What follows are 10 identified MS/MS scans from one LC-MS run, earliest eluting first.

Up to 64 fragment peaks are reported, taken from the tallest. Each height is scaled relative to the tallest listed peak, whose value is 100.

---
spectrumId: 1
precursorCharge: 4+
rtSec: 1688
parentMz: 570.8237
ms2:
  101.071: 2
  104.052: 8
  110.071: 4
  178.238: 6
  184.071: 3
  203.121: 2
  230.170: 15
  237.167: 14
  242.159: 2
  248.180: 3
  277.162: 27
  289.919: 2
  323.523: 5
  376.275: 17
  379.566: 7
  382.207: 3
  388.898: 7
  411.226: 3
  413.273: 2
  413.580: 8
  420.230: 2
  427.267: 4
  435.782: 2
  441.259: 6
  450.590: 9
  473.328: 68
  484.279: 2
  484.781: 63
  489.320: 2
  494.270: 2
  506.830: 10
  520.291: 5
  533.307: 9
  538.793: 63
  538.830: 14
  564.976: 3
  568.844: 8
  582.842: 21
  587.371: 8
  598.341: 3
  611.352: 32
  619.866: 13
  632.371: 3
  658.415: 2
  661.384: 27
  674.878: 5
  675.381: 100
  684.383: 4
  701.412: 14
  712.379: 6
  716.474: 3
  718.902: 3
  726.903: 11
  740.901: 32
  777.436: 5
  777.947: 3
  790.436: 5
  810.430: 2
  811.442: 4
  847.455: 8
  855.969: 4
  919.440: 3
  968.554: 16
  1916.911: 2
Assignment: [TMT6plex]-K[TMT6plex]EHDPVGQMVNNPK[TMT6plex] (confidence 99%)
Mods: a TMT 6/10/11-plex tag on the N-terminus, a TMT 6/10/11-plex tag on K1 and a TMT 6/10/11-plex tag on K14 | Chemical formula: C91[13C]12H169N24[15N]3O28S | Calculated monoisotopic mass: 2279.2665 Da | Intensity explained: 63% | Measured neutral mass: 2279.266 Da
Identified fragments: 675.381 (b8^2+), 473.328 (y2), 484.781 (b4^2+), 740.901 (b9^2+), 611.352 (b7^2+), 582.842 (b6^2+), 376.275 (y1), 968.554 (b4), 230.170 (cleaved tag), 237.167 (y2^2+), 701.412 (y4), 533.307 (b5^2+), 450.590 (b8^3+), 847.455 (b11^2+), 104.052 (immonium M), 587.371 (y3), 388.898 (b6^3+), 323.523 (b4^3+), 790.436 (b10^2+), 110.071 (immonium H), 684.383 (y4-NH3), 427.267 (b3^2+), 716.474 (b2), 382.207 (int PVGQ), 101.071 (immonium Q), 494.270 (b9^3+)

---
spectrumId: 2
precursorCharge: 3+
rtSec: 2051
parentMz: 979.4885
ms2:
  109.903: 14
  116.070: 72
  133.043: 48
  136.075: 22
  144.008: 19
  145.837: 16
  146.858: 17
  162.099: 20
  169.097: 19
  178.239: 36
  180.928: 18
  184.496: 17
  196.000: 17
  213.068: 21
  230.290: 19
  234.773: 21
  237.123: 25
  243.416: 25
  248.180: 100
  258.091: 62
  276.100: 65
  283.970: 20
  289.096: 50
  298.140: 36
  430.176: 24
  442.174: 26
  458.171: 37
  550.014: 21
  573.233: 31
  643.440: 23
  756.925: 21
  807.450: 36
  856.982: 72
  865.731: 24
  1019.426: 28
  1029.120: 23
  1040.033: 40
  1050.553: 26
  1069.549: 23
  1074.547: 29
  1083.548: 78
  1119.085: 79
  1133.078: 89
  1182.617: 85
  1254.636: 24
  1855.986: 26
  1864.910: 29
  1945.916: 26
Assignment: [TMT6plex]-YTC[Carbamidomethyl]QVTHEGSTVEK[TMT6plex]SVVPAEC[Carbamidomethyl]P (confidence 90%)
Mods: a TMT 6/10/11-plex tag on the N-terminus, carbamidomethylation on C3, a TMT 6/10/11-plex tag on K14 and carbamidomethylation on C21 | Chemical formula: C120[13C]8H204N30[15N]2O42S2 | Calculated monoisotopic mass: 2935.4461 Da | Intensity explained: 41% | Measured neutral mass: 2935.444 Da
Identified fragments: 1133.078 (b16^2+), 1182.617 (b17^2+), 1083.548 (b15^2+), 116.070 (y1), 276.100 (y2), 258.091 (y2-H2O), 133.043 (immonium C(cam)), 1040.033 (b14^2+), 458.171 (y4-H2O), 298.140 (int PAE), 573.233 (y5), 1074.547 (b15-H2O^2+), 136.075 (immonium Y)

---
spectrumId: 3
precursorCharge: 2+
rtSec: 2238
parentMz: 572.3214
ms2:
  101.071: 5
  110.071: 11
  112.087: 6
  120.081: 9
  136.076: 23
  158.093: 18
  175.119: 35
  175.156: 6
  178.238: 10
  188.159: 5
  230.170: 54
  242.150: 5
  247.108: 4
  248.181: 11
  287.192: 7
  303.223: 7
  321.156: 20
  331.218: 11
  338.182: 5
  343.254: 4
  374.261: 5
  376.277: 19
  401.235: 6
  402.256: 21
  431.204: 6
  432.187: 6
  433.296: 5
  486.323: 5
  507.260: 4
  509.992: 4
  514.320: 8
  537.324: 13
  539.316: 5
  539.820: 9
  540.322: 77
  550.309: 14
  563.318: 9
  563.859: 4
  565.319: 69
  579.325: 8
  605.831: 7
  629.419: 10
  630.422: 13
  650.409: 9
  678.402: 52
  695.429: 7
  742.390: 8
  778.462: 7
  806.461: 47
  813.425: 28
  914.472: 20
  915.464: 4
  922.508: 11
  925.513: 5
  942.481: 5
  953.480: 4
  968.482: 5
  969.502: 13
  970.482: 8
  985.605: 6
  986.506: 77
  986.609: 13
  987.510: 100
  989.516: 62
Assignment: [TMT6plex]-TAYLQYR (confidence 99%)
Mods: a TMT 6/10/11-plex tag on the N-terminus | Chemical formula: C50[13C]4H83N12[15N]O14 | Calculated monoisotopic mass: 1142.6287 Da | Intensity explained: 43% | Measured neutral mass: 1142.628 Da
Identified fragments: 565.319 (b3), 230.170 (cleaved tag), 678.402 (b4), 806.461 (b5), 175.119 (y1), 813.425 (y6), 136.076 (immonium Y), 402.256 (b2), 321.156 (y2-NH3), 158.093 (y1-NH3), 537.324 (a3), 331.218 (b1), 563.318 (precursor-H2O^2+), 650.409 (a4), 742.390 (y5), 579.325 (y4), 778.462 (a5), 303.223 (a1), 112.087 (immonium R-NH3), 101.071 (immonium Q), 338.182 (y2), 374.261 (a2)

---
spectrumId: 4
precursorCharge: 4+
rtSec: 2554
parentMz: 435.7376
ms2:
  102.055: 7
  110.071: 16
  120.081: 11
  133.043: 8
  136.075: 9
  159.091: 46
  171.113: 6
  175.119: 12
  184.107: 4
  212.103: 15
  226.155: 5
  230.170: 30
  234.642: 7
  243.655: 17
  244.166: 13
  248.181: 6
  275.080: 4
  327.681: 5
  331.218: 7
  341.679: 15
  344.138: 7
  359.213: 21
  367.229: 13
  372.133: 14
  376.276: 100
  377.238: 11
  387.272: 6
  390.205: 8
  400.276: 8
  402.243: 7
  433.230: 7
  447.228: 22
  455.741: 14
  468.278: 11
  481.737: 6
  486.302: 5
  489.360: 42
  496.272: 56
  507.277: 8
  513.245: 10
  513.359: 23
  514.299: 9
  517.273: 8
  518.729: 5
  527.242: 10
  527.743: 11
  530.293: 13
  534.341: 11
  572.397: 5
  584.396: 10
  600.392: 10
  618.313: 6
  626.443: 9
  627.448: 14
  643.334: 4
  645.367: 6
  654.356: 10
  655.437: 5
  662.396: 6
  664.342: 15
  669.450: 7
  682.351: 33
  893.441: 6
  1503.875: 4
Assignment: [TMT6plex]-EHWPNC[Carbamidomethyl]PTIK[TMT6plex] (confidence 99%)
Mods: a TMT 6/10/11-plex tag on the N-terminus, carbamidomethylation on C6 and a TMT 6/10/11-plex tag on K10 | Chemical formula: C73[13C]8H124N18[15N]2O20S | Calculated monoisotopic mass: 1738.9231 Da | Intensity explained: 62% | Measured neutral mass: 1738.921 Da
Identified fragments: 376.276 (y1), 496.272 (b2), 159.091 (immonium W), 489.360 (y2), 682.351 (b3), 230.170 (cleaved tag), 447.228 (b5^2+), 359.213 (b1), 110.071 (immonium H), 341.679 (b3^2+), 212.103 (int PN), 664.342 (b3-H2O), 372.133 (int PNC[Carbamidomethyl]), 468.278 (a2), 527.743 (b6^2+ M+1), 527.242 (b6^2+), 654.356 (a3), 133.043 (immonium C(cam)), 390.205 (b4^2+), 331.218 (a1), 669.450 (y4-H2O), 102.055 (immonium E), 893.441 (b5), 572.397 (y3-H2O), 518.729 (b6-NH3^2+), 275.080 (int NC[Carbamidomethyl]), 184.107 (int PN-CO)

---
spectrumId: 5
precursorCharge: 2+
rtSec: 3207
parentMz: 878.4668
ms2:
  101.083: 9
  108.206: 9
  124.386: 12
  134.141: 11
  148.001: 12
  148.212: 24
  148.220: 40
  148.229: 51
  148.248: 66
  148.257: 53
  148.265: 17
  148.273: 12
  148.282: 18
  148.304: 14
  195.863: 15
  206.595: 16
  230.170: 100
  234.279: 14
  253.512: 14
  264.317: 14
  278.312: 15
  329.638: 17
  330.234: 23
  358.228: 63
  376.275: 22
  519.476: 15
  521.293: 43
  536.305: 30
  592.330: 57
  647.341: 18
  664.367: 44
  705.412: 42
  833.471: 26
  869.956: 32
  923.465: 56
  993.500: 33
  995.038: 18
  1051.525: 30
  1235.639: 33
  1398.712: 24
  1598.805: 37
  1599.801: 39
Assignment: [TMT6plex]-QYALQC[Carbamidomethyl]VQC[Carbamidomethyl]K[TMT6plex] (confidence 99%)
Mods: a TMT 6/10/11-plex tag on the N-terminus, carbamidomethylation on C6, carbamidomethylation on C9 and a TMT 6/10/11-plex tag on K10 | Chemical formula: C70[13C]8H128N18[15N]2O21S2 | Calculated monoisotopic mass: 1754.9213 Da | Intensity explained: 54% | Measured neutral mass: 1754.919 Da
Identified fragments: 230.170 (cleaved tag), 358.228 (b1), 592.330 (b3), 923.465 (y5), 664.367 (y3), 521.293 (b2), 705.412 (b4), 993.500 (b6), 1235.639 (y8), 869.956 (precursor-NH3^2+), 536.305 (y2), 1051.525 (y6), 833.471 (b5), 1398.712 (y9), 330.234 (a1), 376.275 (y1), 647.341 (y3-NH3)

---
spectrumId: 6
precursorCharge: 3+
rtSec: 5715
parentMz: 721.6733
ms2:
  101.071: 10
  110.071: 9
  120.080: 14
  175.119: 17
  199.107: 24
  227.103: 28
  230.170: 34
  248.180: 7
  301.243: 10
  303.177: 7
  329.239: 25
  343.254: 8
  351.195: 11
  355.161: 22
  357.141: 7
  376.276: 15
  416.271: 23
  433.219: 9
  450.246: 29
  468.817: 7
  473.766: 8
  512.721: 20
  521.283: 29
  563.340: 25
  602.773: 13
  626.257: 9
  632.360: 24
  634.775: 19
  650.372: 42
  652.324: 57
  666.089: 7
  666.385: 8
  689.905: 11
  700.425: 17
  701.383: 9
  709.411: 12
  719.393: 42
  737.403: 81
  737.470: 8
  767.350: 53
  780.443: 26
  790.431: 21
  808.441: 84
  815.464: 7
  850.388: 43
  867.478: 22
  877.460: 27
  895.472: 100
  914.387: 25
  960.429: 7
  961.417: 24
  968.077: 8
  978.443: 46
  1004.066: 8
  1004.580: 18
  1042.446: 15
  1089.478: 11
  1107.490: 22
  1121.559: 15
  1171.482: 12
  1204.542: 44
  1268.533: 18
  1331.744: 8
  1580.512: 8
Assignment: [TMT6plex]-VSFSSASPEQM[Oxidation]DMAFQR (confidence 99%)
Mods: a TMT 6/10/11-plex tag on the N-terminus and oxidation on M11 | Chemical formula: C89[13C]4H144N23[15N]O31S2 | Calculated monoisotopic mass: 2161.9975 Da | Intensity explained: 84% | Measured neutral mass: 2161.998 Da
Identified fragments: 895.472 (b7), 808.441 (b6), 737.403 (b5), 652.324 (y5), 767.350 (y6), 978.443 (y8-CH4SO), 1204.542 (y10-CH4SO), 850.388 (y7-CH4SO), 650.372 (b4), 719.393 (b5-H2O), 230.170 (cleaved tag), 521.283 (y4), 450.246 (y3), 227.103 (int PE), 877.460 (b7-H2O), 780.443 (a6), 914.387 (y7), 329.239 (b1), 563.340 (b3), 199.107 (int PE-CO), 632.360 (b4-H2O), 416.271 (b2), 355.161 (int PEQ), 867.478 (a7), 1107.490 (y9-CH4SO), 790.431 (b6-H2O), 512.721 (y8-H2O^2+), 634.775 (y10^2+), 1268.533 (y10), 175.119 (y1), 1121.559 (b9), 1042.446 (y8), 120.080 (immonium F), 602.773 (y10-CH4SO^2+), 709.411 (a5), 1171.482 (y9), 101.071 (immonium Q), 301.243 (a1), 626.257 (y10-NH3^2+), 433.219 (y3-NH3), 303.177 (y2)

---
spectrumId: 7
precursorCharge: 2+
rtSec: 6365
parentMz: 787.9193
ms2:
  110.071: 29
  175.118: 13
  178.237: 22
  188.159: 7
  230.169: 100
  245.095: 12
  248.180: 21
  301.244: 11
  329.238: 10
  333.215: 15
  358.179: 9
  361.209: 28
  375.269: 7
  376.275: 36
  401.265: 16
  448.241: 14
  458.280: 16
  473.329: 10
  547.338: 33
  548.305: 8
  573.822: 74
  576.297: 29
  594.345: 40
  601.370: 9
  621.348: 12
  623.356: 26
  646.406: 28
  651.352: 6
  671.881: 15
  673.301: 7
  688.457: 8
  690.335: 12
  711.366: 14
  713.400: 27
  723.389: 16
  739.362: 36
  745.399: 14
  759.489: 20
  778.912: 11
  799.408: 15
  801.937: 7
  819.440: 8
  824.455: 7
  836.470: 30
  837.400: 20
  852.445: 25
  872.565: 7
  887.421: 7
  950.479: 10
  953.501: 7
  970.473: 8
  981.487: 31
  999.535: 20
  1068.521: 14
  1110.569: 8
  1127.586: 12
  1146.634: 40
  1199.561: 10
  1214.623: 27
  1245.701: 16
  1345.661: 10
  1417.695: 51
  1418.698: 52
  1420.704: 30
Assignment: [TMT6plex]-MSQYLESMK[TMT6plex] (confidence 99%)
Mods: a TMT 6/10/11-plex tag on the N-terminus and a TMT 6/10/11-plex tag on K9 | Chemical formula: C63[13C]8H117N13[15N]2O20S2 | Calculated monoisotopic mass: 1573.8250 Da | Intensity explained: 42% | Measured neutral mass: 1573.824 Da
Identified fragments: 230.169 (cleaved tag), 594.345 (y3), 739.362 (b4), 376.275 (y1), 981.487 (b6), 836.470 (y5), 576.297 (b3), 361.209 (b1), 1214.623 (y8), 852.445 (b5), 999.535 (y6), 723.389 (y4), 333.215 (a1), 711.366 (a4), 1068.521 (b7), 448.241 (b2), 1127.586 (y7), 778.912 (precursor-H2O^2+), 1199.561 (b8), 1110.569 (y7-NH3), 819.440 (y5-NH3), 548.305 (a3), 824.455 (a5)

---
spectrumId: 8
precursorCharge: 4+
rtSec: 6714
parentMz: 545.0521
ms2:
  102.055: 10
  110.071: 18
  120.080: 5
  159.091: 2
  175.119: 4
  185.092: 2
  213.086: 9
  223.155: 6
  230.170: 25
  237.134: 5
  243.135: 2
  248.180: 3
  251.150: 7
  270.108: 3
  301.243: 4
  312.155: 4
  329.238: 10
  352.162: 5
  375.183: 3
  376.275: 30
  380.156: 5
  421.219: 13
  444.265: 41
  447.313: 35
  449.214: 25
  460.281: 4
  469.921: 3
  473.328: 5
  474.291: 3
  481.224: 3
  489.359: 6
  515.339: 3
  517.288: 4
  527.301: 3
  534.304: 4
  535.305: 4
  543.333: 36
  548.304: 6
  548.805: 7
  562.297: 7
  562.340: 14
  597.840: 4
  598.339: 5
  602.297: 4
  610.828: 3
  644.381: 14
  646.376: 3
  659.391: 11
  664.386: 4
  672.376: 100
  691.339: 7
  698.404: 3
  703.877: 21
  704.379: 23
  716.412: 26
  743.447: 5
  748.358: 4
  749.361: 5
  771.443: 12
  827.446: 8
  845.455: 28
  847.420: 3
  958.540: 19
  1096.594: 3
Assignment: [TMT6plex]-VDVEVPDVHIEGPDAK[TMT6plex] (confidence 99%)
Mods: a TMT 6/10/11-plex tag on the N-terminus and a TMT 6/10/11-plex tag on K16 | Chemical formula: C91[13C]8H159N21[15N]2O31 | Calculated monoisotopic mass: 2176.1781 Da | Intensity explained: 86% | Measured neutral mass: 2176.179 Da
Identified fragments: 672.376 (b4), 444.265 (b2), 543.333 (b3), 447.313 (y2), 376.275 (y1), 845.455 (y6), 716.412 (y5), 230.170 (cleaved tag), 449.214 (int PDVH), 704.379 (y11^2+ M+1), 703.877 (y11^2+), 958.540 (y7), 110.071 (immonium H), 562.340 (y3), 644.381 (a4), 771.443 (b5), 659.391 (y4), 329.238 (b1), 102.055 (immonium E), 213.086 (int PD), 827.446 (y6-H2O), 691.339 (int PDVHIE), 562.297 (int PDVHI), 251.150 (int HI), 548.805 (y8^2+ M+1), 223.155 (int HI-CO), 548.304 (y8^2+), 352.162 (int DVH), 237.134 (int VH), 598.339 (y9^2+ M+1), 743.447 (a5), 312.155 (int VPD), 301.243 (a1), 597.840 (y9^2+), 698.404 (y5-H2O), 515.339 (a3), 270.108 (int GPD), 185.092 (int PD-CO), 243.135 (int IE)

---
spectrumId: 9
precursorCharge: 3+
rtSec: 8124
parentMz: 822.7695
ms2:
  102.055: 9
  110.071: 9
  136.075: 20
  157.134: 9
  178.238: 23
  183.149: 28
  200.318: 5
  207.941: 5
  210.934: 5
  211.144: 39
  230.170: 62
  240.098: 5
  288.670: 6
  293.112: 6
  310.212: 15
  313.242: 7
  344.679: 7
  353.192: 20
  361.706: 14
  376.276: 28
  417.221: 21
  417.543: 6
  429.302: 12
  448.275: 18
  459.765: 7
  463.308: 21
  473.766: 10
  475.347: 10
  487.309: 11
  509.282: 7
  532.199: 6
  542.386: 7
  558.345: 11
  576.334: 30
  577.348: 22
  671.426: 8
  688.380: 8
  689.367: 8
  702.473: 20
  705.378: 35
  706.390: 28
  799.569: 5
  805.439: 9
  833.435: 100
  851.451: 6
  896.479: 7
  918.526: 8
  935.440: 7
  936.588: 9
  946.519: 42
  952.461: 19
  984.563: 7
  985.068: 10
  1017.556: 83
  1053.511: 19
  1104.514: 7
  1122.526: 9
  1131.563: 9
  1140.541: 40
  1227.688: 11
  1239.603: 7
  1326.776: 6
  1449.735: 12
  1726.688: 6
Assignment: [TMT6plex]-FAQEQIAPLVSTMDENSK[TMT6plex] (confidence 99%)
Mods: a TMT 6/10/11-plex tag on the N-terminus and a TMT 6/10/11-plex tag on K18 | Chemical formula: C102[13C]8H178N24[15N]2O35S | Calculated monoisotopic mass: 2465.2878 Da | Intensity explained: 67% | Measured neutral mass: 2465.287 Da
Identified fragments: 833.435 (b5), 1017.556 (b7), 230.170 (cleaved tag), 946.519 (b6), 1140.541 (y8), 211.144 (int PL), 705.378 (b4), 576.334 (b3), 183.149 (int PL-CO), 376.276 (y1), 706.390 (y4), 577.348 (y3), 463.308 (y2), 952.461 (y6), 1053.511 (y7), 448.275 (b2), 310.212 (int PLV), 1449.735 (y11), 1227.688 (b9), 805.439 (a5), 1122.526 (y8-H2O), 102.055 (immonium E), 688.380 (y4-H2O), 918.526 (a6), 689.367 (y4-NH3), 935.440 (y6-NH3), 1239.603 (y9)

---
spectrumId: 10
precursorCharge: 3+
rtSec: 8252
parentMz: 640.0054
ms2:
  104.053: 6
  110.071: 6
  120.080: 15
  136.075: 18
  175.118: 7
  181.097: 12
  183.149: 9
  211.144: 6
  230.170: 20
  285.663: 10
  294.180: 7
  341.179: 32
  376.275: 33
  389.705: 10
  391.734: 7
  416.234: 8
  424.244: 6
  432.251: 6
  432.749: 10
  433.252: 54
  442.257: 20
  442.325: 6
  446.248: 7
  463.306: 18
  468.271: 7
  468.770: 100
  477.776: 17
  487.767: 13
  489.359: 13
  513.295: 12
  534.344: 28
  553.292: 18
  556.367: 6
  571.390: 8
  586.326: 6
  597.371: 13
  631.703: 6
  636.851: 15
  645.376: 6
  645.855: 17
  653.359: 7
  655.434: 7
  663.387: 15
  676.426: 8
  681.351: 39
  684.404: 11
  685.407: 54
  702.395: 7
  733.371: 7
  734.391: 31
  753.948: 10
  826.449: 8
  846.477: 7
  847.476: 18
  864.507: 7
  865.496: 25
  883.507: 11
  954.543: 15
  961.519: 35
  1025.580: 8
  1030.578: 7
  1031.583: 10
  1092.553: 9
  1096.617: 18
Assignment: [TMT6plex]-FIEDLNMYEASK[TMT6plex] (confidence 99%)
Mods: a TMT 6/10/11-plex tag on the N-terminus and a TMT 6/10/11-plex tag on K12 | Chemical formula: C81[13C]8H138N16[15N]2O26S | Calculated monoisotopic mass: 1916.9959 Da | Intensity explained: 26% | Measured neutral mass: 1916.994 Da
Identified fragments: 961.519 (b6), 376.275 (y1), 734.391 (b4), 534.344 (y3), 230.170 (cleaved tag), 847.476 (b5), 463.306 (y2), 136.075 (immonium Y), 663.387 (y4), 120.080 (immonium F), 1092.553 (b7), 826.449 (y5), 104.053 (immonium M), 645.376 (y4-H2O)

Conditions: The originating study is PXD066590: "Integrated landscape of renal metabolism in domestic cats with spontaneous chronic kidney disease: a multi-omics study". The origin of the sample is Felis catus. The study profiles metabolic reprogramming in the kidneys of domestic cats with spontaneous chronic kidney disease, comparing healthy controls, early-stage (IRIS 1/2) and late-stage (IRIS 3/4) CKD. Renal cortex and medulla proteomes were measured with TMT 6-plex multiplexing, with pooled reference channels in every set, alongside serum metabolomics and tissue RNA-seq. Sample conditions: material: kidney medulla. The sample was digested using trypsin. Acquired on Orbitrap Fusion Lumos.